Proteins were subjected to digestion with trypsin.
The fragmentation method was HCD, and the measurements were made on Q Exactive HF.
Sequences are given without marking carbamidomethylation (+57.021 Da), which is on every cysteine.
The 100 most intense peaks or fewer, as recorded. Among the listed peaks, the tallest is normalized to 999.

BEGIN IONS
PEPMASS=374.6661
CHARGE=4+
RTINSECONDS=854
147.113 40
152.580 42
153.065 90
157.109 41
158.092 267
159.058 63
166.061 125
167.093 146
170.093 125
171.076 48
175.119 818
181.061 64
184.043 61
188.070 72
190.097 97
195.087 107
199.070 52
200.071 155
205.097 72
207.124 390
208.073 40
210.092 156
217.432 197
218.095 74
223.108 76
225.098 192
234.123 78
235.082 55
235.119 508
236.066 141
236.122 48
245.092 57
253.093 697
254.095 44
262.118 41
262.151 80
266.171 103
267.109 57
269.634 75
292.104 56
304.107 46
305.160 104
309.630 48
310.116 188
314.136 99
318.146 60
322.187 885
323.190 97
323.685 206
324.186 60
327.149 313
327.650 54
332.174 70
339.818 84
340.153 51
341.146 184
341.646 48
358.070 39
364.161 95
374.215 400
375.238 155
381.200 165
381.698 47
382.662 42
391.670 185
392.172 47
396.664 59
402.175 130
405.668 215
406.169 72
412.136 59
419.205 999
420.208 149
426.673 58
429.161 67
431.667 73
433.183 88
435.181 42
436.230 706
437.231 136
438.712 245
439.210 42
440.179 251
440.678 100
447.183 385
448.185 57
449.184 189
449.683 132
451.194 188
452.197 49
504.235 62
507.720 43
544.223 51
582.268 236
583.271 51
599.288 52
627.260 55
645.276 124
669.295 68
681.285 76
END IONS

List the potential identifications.
DHGHPHESYNFR, probability 99%

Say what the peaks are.
157.11 y1-H2O; 158.09 y1-NH3; 167.09 int(HG-CO); 175.12 y1; 195.09 int(HG); 207.12 int(HP-CO); 225.10 a2; 234.12 int(NF-CO); 235.08 b2-H2O; 235.12 int(HP); 236.12 int(HP) isotope; 253.09 b2; 254.10 b2 isotope; 262.12 int(NF); 267.11 int(HE); 292.10 b3-H2O; 305.16 y2-NH3; 310.12 b3; 318.15 y7+++; 322.19 y2; 323.19 y2 isotope; 341.15 b6++; 341.65 b6++ isotope; 364.16 int(PHE); 396.66 b7-H2O++; 405.67 b7++; 406.17 b7++ isotope; 419.21 y3-NH3; 420.21 y3-NH3 isotope; 429.16 b4-H2O; 436.23 y3; 437.23 y3 isotope; 440.18 b8-H2O++; 440.68 b8-H2O++ isotope; 449.18 b8++; 449.68 b8++ isotope; 451.19 int(PHES); 452.20 int(PHES) isotope; 544.22 b5; 582.27 y4-NH3; 583.27 y4-NH3 isotope; 599.29 y4; 669.30 y5-NH3; 681.29 b6